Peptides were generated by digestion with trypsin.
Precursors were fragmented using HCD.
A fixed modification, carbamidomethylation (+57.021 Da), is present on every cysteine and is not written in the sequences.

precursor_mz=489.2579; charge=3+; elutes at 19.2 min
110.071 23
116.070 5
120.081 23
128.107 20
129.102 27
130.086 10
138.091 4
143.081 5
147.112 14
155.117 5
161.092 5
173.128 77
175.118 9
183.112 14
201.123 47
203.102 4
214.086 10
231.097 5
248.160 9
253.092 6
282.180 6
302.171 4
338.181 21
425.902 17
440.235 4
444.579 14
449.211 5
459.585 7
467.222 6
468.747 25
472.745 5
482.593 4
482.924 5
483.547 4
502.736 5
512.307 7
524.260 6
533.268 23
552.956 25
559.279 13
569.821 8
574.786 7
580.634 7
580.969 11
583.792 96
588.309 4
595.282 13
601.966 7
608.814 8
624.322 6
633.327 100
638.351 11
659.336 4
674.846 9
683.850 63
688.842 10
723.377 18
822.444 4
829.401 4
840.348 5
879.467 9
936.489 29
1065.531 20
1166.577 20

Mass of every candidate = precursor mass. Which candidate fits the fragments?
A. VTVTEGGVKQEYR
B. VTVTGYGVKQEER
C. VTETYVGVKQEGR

VTVTEGGVKQEYR, listed as A.

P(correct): 0.99
Interpreted peaks:
ion	m/z
y1	175.118
y2	338.181
y3	467.222
y4	595.282
y5	723.377
y6	822.444
y7	879.467
y7^2	440.235
y8	936.489
y8^2	468.747
y9	1065.531
y9^2	533.268
y10	1166.577
y10^2	583.792
y11^2	633.327
y12^2	683.850
b2	201.123
y3-H2O	449.211
y9-H2O^2	524.260
y10-H2O^2	574.786
y11-H2O^2	624.322
y12-H2O^2	674.846
b2-H2O	183.112
b3-H2O	282.180
a2	173.128
internal-TE-CO	203.102
internal-TE	231.097
internal-TVT	302.171